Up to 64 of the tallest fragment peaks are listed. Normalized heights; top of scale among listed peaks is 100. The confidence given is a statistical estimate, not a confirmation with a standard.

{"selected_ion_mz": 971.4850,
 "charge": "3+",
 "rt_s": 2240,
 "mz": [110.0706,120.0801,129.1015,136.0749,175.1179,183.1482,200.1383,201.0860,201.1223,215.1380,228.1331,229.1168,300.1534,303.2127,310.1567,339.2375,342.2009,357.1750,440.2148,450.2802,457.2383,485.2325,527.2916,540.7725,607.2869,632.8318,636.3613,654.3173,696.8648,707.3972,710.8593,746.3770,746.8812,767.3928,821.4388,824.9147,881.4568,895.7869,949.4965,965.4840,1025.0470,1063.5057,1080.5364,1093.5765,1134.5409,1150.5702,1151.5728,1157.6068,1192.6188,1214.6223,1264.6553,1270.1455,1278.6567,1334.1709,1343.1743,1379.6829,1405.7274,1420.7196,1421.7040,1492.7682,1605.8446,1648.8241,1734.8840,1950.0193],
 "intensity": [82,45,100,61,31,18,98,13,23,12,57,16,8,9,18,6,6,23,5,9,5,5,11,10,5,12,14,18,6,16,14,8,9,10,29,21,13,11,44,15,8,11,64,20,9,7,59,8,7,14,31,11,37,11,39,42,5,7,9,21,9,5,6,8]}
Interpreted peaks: y(2) 303.21 | y(3) 450.28 | y(4) 636.36 | y(5) 707.40 | y(6) 821.44 | y(7) 949.50 | y(8) 1080.54 | y(8) 2+ 540.77 | y(9) 1151.57 | y(10) 1264.66 | y(10) 2+ 632.83 | y(11) 1379.68 | y(12) 1492.77 | y(12) 2+ 746.88 | y(13) 1605.84 | y(14) 1734.88 | y(16) 1950.02 | y(17) 2+ 1025.05 | y(18) 2+ 1093.58 | y(19) 2+ 1157.61 | y(20) 2+ 1214.62 | y(22) 2+ 1278.66 | y(23) 2+ 1343.17 | y(23) 3+ 895.79 | b(2) 228.13 | b(3) 357.18 | b(5) 485.23 | b(12) 2+ 654.32 | b(13) 1420.72 | b(13) 2+ 710.86 | b(15) 1648.82 | b(15) 2+ 824.91 | b(16) 2+ 881.46 | y(1)-H2O 129.10 | y(8)-NH3 1063.51 | y(9)-NH3 1134.54 | y(22)-NH3 2+ 1270.15 | y(23)-H2O 2+ 1334.17 | a(2) 200.14 | a(5) 457.24 | parent-H2O 3+ 965.48 | int. LD-CO 201.12 | int. LD 229.12 | int. LEG 300.15 | int. LLD 342.20 | H immonium 110.07 | F immonium 120.08
Possible peptides:
#1 NLEGANQHVSKELLDLAMQNAWFRK, probability 0.99
PTMs: none
Molecular formula: C128H202N38O38S
Error: -14.8 ppm
Share of listed intensity explained: 83%
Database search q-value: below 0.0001
Taxon: Homo sapiens

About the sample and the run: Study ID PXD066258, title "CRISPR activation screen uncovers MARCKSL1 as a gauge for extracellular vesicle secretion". The sample analysed here came from Homo sapiens. The study asks how cells balance plasma membrane budding and late endosome fusion in extracellular vesicle release, following up a CRISPRa screen that identified MARCKSL1 as a regulator of CD63 surface display. These runs are gel bands from TurboID proximity biotinylation pull-downs used to find MARCKSL1 interaction partners in human cells. Digestion: trypsin. The fragments were produced by HCD.